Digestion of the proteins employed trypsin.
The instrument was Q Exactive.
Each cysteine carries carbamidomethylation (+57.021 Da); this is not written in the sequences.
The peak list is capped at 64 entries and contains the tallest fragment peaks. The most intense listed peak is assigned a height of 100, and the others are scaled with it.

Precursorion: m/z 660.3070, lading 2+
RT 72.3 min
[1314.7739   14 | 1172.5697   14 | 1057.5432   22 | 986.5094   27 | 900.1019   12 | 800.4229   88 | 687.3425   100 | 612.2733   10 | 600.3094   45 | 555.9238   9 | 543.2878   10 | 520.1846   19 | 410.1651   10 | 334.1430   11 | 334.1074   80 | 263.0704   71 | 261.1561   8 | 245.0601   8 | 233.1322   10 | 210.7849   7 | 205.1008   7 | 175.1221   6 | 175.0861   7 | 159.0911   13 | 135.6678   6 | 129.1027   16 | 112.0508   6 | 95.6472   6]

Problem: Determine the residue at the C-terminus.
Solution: K, that is, lysine.

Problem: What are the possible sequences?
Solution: M[Oxidation]DAWLSGPNANK
Probability: 99%
Not ruled out: none

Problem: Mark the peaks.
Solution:
687.34  y7
800.42  y8
334.11  b3
263.07  b2
600.31  y6
986.51  y9
1057.54  y10
520.18  b4
129.10  y1-H2O
1172.57  y11
159.09  imm. W
543.29  y5
261.16  y2
245.06  b2-H2O

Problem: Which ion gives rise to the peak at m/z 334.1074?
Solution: m/z 334.1074 = b3; the first 3 residues (MDA), charge 1+.

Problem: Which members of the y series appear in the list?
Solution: y2, y5, y6, y7, y8, y9, y10 and y11.

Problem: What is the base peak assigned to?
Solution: The identity of the m/z 687.3425 peak is y7: the last 7 residues (SGPNANK), charge 1+.

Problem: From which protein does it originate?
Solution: D-galactose/methyl-galactoside binding periplasmic protein MglB (mglB, P23905, Salmonella typhimurium), residues 215 to 226; it is shared, with other genes numbering 6.